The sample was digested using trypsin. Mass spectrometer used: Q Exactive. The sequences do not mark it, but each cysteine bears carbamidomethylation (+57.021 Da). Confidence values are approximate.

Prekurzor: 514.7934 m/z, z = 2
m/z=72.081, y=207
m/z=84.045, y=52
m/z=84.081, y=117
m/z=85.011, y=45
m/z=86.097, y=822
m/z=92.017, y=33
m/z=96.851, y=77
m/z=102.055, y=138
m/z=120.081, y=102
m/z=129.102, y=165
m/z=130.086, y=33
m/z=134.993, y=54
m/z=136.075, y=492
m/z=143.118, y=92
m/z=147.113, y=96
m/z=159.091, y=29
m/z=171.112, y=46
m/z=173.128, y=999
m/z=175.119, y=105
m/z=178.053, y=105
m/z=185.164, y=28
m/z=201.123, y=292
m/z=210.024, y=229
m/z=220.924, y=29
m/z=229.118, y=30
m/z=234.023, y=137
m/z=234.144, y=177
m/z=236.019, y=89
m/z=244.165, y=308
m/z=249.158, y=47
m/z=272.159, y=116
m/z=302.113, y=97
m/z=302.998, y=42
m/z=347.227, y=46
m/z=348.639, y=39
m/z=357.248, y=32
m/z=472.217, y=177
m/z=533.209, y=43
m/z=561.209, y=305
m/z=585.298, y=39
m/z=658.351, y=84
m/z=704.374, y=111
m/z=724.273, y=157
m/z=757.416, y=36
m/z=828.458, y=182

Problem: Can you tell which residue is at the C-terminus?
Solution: Lysine (K)

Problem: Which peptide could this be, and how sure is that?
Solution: SIAVWDIPK - confident, 99%

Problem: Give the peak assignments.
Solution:
72.081,immonium V
84.081,immonium K-NH3
86.097,immonium L/I
129.102,y1-H2O
130.086,y1-NH3
143.118,int. AV-CO
147.113,y1
159.091,immonium W
171.112,int. AV
173.128,a2
201.123,b2
229.118,int. DI
244.165,y2
272.159,b3
302.113,int. WD
357.248,y3
472.217,int. AVWD
658.351,y5
757.416,y6
828.458,y7

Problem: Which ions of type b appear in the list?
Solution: b2 and b3.

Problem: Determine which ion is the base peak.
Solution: The ion a2 accounts for m/z 173.128: the first 2 residues (SI), charge 1+, minus CO.

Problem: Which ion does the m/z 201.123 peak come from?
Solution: The ion at m/z 201.123 is b2, corresponding to the first 2 residues (SI), charge 1+.